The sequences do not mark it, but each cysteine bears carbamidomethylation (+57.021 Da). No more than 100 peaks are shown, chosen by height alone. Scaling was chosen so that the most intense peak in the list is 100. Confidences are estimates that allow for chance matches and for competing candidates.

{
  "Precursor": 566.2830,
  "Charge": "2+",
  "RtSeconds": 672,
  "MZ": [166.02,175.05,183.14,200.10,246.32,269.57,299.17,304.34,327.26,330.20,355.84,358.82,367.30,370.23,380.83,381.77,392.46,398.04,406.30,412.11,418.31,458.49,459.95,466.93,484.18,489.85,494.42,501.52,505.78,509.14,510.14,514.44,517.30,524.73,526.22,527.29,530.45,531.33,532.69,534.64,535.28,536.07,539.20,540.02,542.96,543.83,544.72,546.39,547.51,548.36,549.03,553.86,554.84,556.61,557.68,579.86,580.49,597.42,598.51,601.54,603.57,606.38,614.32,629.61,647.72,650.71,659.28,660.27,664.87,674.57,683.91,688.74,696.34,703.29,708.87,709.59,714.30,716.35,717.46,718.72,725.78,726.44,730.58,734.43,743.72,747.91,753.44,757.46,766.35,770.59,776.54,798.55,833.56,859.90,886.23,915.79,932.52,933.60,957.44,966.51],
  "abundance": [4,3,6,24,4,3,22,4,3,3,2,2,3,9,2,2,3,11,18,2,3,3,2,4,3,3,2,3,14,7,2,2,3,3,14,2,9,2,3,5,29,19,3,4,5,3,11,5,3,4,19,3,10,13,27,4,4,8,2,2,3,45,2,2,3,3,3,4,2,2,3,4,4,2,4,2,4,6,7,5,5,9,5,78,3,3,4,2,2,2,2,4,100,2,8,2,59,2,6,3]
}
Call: AQVVQAECAR
Confidence: near certain
Mods: only the fixed ones; Theoretical neutral mass: 1130.5502 Da; Matched intensity: 61%; Bond coverage: 8 of 9; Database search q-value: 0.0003; From protein: Cobyric acid synthase (cobQ, A0ABY6HIU1); Position in protein: 58-67; Taxon: Acetobacterium wieringae; Residues the ladder does not order: A1-Q2
Labelled peaks:
175.05  y1
183.14  b2-17
200.10  b2
246.32  y2
299.17  b3
370.23  a4
398.04  b4
406.30  y3
526.22  b5
527.29  b5 isotope
535.28  y4
557.68  prec-18(2+)
597.42  b6
598.51  b6 isotope
606.38  y5
716.35  y6-18
726.44  b7
734.43  y6
833.56  y7
886.23  b8
932.52  y8
933.60  y8 isotope
957.44  b9

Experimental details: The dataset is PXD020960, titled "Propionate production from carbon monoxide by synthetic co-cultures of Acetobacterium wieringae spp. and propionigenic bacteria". The study's record names Acetobacterium wieringae and Anaerotignum neopropionicum DSM 3847. Sample details: strain: Acetobacterium wieringae strain JM + Anaerotignum neopropionicum DSM 3847; material: cell pellet; treatment: carbon monoxide with 20 mM acetate; medium: basal medium with 1 mM formate, 0.1 g/L yeast extract, 20 mM acetate, CO/N2/CO2 (50:30:20) headspace; time: day 4; extract: SDS lysate, in-gel trypsin digest; fraction: gel slice 1. Digestion of the proteins employed trypsin. MS/MS on LTQ Orbitrap, fragmentation by CID. Low-resolution MS/MS; allow 0.5 m/z on fragment masses.